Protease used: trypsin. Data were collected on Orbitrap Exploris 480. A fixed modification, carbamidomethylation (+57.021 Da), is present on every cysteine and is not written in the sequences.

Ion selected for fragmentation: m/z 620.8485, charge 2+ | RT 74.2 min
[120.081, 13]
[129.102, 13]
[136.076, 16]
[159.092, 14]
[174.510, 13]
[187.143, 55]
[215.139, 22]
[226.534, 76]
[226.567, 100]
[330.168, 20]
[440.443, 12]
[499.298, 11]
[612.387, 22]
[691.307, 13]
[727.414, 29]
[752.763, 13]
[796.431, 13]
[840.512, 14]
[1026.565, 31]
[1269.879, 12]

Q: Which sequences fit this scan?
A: TLDAIDLINPR
Confidence in the match: 99%

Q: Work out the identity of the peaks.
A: 187.143 -> a2; 215.139 -> b2; 330.168 -> b3; 499.298 -> y4; 612.387 -> y5; 727.414 -> y6; 1026.565 -> y9

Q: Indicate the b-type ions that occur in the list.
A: b2 and b3.

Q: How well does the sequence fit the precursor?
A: The expected m/z is 620.8484, making the error +0.1 ppm.